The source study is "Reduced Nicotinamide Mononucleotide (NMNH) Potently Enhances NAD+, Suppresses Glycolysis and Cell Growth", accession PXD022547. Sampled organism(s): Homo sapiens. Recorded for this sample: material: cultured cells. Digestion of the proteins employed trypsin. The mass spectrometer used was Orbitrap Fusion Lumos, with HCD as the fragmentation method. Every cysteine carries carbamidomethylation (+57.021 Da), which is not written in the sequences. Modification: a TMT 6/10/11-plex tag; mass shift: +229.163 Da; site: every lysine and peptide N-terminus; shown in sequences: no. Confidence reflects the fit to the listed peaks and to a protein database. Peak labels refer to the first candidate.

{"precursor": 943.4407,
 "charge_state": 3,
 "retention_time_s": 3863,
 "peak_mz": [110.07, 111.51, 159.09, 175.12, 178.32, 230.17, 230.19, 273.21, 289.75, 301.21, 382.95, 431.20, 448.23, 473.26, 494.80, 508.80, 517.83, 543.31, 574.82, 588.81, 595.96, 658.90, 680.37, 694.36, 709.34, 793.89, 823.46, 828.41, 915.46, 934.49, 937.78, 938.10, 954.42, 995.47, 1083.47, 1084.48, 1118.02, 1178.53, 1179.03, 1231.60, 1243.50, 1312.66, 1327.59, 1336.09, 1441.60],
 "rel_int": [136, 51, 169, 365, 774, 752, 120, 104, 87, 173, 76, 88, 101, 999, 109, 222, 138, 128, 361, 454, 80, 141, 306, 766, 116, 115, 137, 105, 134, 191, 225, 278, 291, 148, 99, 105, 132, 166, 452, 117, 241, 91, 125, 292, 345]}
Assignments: y1 at 175.12, y3 at 448.23, y5 at 709.34, y7 at 954.42, y8 at 1083.47, y9 at 1243.50, y11 at 1441.60, y16^2 at 1178.53, b1 at 301.21, b3 at 473.26, b5^2 at 508.80, b6^2 at 588.81, b8^2 at 694.36, b18^2 at 1327.59, y3-17 at 431.20, a1 at 273.21, immonium W at 159.09, whole tag at 230.17, y8 iso1 at 1084.48, y16^2 iso1 at 1179.03
Best hit: AGDWKCPNPTCENMNFSWR [high, 99%]
Modified residues: only the fixed ones | Precursor error: -1.1 ppm | Intensity explained: 58% | Bonds covered: 11 of 18 | Measured neutral mass: 2827.300 Da | Order taken from the database: G2-D3, W4-K5, P7-N8, P9-T10, N13-M14, N15-F16, S17-W18